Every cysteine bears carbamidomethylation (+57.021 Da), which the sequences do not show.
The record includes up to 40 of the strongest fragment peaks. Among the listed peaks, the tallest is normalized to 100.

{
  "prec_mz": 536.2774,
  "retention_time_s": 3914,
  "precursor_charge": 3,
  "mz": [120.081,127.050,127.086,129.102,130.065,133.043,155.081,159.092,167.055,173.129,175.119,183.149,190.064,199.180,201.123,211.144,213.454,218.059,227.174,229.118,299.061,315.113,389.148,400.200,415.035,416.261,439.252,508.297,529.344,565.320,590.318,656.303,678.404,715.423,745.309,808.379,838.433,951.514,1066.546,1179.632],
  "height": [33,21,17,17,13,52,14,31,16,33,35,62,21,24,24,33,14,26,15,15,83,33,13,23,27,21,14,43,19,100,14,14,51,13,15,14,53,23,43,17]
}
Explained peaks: y1 (175.119), y4 (508.297), y5 (565.320), y6 (678.404), y7 (838.433), y8 (951.514), y9 (1066.546), y10 (1179.632), y10++ (590.318), b2 (218.059), b3 (315.113), b6 (656.303), a1 (133.043), a2 (190.064), int GP-CO (127.086), int GP (155.081), int PL-CO (183.149), int LI-CO (199.180), int ID-CO (201.123), int PL (211.144), int LI (227.174), int ID (229.118), int DLC (389.148), int PLID (439.252)
Candidates, best first:
1) CGPLIDLCLGPHVR [firm]
Formula: C69H115N21O19S2
Error: -1.0 ppm
Explained intensity: 66%
Bond coverage: 10 of 13
Protein match: threonine--tRNA ligase (DPMN_048285, A0A9D4DAY6)
Residues: 228-241
Stretches of unproven order: C1-G2, P11-V13

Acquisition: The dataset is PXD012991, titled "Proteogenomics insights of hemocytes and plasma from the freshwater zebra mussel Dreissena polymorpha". Material from Dreissena polymorpha was analysed. The peptides result from digestion with trypsin. These spectra were measured on Q Exactive.